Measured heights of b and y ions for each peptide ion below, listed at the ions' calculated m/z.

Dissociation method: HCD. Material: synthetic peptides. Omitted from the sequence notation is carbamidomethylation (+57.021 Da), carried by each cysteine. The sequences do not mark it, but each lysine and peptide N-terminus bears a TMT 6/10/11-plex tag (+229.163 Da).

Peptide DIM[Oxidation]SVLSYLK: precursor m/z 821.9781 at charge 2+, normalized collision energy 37
-----
(345.197,100) b1
(376.276,73) y1
(458.281,44) b2
(489.360,45) y2
(605.317,10) b3
(652.423,32) y3
(692.349,14) b4
(739.455,55) y4
(791.417,13) b5
(852.539,47) y5
(904.501,10) b6
(951.608,20) y6
(991.533,6) b7
(1038.640,23) y7
(1154.596,4) b8
(1185.675,3) y8
(1267.681,4) b9
(1298.759,2) y9
-----

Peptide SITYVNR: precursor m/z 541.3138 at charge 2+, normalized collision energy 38
-----
(175.119,100) y1
(289.162,4) y2
(317.202,17) b1
(430.286,10) b2
(531.334,37) b3
(551.294,7) y4
(652.341,10) y5
(694.397,46) b4
(765.425,11) y6
(793.466,21) b5
(907.509,14) b6
-----

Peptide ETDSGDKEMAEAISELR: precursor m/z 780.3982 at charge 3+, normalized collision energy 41
-----
(175.119,100) y1
(288.203,100) y2
(359.213,43) b1
(417.246,6) y3
(460.260,11) b2
(504.278,14) y4
(596.317,17) b7²⁺
(617.362,11) y5
(660.838,48) b8²⁺
(662.319,9) b4
(688.399,42) y6
(719.341,6) b5
(726.358,30) b9²⁺
(753.413,33) y11²⁺
(761.877,29) b10²⁺
(810.927,3) y12²⁺
(817.441,12) y7
(826.398,73) b11²⁺
(834.368,55) b6
(839.438,4) y13²⁺
(861.916,38) b12²⁺
(882.954,20) y14²⁺
(888.479,19) y8
(918.458,10) b13²⁺
(961.974,4) b14²⁺
(990.991,7) y16²⁺
(1019.519,25) y9
(1026.496,4) b15²⁺
(1083.038,9) b16²⁺
(1148.562,15) y10
-----

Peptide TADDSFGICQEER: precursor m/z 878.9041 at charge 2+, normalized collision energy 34
-----
(175.119,89) y1
(304.162,45) y2
(331.218,34) b1
(402.255,15) b2
(433.204,5) y3
(517.282,47) b3
(561.263,10) y4
(632.309,66) b4
(719.341,31) b5
(721.293,9) y5
(866.409,21) b6
(891.399,20) y7
(923.431,78) b7
(1036.515,23) b8
(1038.467,11) y8
(1125.499,100) y9
(1196.546,8) b9
(1240.526,47) y10
(1324.604,4) b10
(1355.553,10) y11
(1426.590,15) y12
(1582.689,9) b12
-----

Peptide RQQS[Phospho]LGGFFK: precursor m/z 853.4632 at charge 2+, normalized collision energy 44
-----
(376.276,87) y1
(386.271,100) b1
(514.330,42) b2
(523.344,35) y2
(642.388,15) b3
(670.413,10) y3
(727.434,18) y4
(784.456,26) y5
(897.540,7) y6
-----

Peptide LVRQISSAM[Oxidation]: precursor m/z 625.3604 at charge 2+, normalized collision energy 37
-----
(166.053,73) y1
(237.090,27) y2
(343.254,42) b1
(363.745,36) b4²⁺
(420.287,22) b5²⁺
(442.323,48) b2
(463.803,41) b6²⁺
(507.319,100) b7²⁺
(542.837,80) b8²⁺
(598.424,33) b3
(726.482,8) b4
(839.566,12) b5
(926.598,22) b6
(1013.630,30) b7
(1084.668,17) b8
-----

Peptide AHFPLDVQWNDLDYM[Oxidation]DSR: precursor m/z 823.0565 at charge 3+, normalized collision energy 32
-----
(175.119,6) y1
(262.151,18) y2
(293.171,7) b3²⁺
(301.207,5) b1
(341.697,9) b4²⁺
(377.178,3) y3
(398.239,13) b5²⁺
(438.266,24) b2
(455.753,100) b6²⁺
(505.287,20) b7²⁺
(524.213,4) y4
(569.316,27) b8²⁺
(585.335,46) b3
(662.356,5) b9²⁺
(682.387,1) b4
(687.277,12) y5
(719.377,2) b10²⁺
(776.891,6) b11²⁺
(795.471,10) b5
(802.304,11) y6
(890.946,2) b13²⁺
(910.498,25) b6
(915.388,10) y7
(1009.567,14) b7
(1030.415,10) y8
(1137.625,14) b8
(1144.458,18) y9
(1330.537,14) y10
(1458.595,3) y11
-----

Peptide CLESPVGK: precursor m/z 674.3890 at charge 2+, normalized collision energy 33
-----
(376.276,32) y1
(390.201,82) b1
(433.297,56) y2
(503.285,36) b2
(532.366,7) y3
(629.418,100) y4
(632.328,89) b3
(716.450,75) y5
(719.360,72) b4
(845.493,26) y6
(915.481,14) b6
(958.577,26) y7
(972.502,8) b7
-----

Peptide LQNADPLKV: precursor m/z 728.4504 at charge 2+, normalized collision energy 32
-----
(343.254,19) b1
(471.313,11) b2
(475.344,9) y2
(585.356,7) b3
(588.428,1) y3
(656.393,8) b4
(669.911,24) b8²⁺
(685.481,100) y4
(771.420,90) b5
(800.508,5) y5
(871.545,3) y6
(981.557,3) b7
(985.588,5) y7
(1113.646,6) y8
-----

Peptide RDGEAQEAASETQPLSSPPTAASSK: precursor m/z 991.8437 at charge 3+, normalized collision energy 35
-----
(344.185,2) b4²⁺
(376.276,23) y1
(386.271,6) b1
(443.733,5) b6²⁺
(445.761,15) y7²⁺
(463.308,29) y2
(494.287,77) y8²⁺
(501.298,15) b2
(508.254,21) b7²⁺
(543.773,16) b8²⁺
(550.340,50) y3
(558.320,1) b3
(579.291,18) b9²⁺
(621.377,43) y4
(622.807,11) b10²⁺
(686.388,1) y12²⁺
(687.328,28) b11²⁺
(692.414,33) y5
(737.852,21) b12²⁺
(758.399,7) b5
(793.462,13) y6
(801.881,35) b13²⁺
(850.408,7) b14²⁺
(886.458,6) b6
(890.514,62) y7
(906.950,5) b15²⁺
(950.466,3) b16²⁺
(987.567,100) y8
(993.982,1) b17²⁺
(1015.501,13) b7
(1074.599,23) y9
(1086.538,8) b8
(1141.559,4) b20²⁺
(1157.575,9) b9
(1161.631,20) y10
(1244.607,4) b10
(1274.715,4) y11
(1371.768,16) y12
(1474.697,9) b12
(1602.756,13) b13
(1986.957,1) b17
-----

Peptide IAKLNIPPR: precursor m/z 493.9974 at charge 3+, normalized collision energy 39
-----
(175.119,27) y1
(272.172,4) y2
(343.254,10) b1
(369.224,22) y3
(386.278,12) b3²⁺
(414.291,4) b2
(442.820,15) b4²⁺
(482.309,5) y4
(499.842,100) b5²⁺
(533.850,4) y7²⁺
(556.384,41) b6²⁺
(569.369,19) y8²⁺
(596.352,5) y5
(604.910,2) b7²⁺
(709.436,4) y6
(998.676,1) b5
-----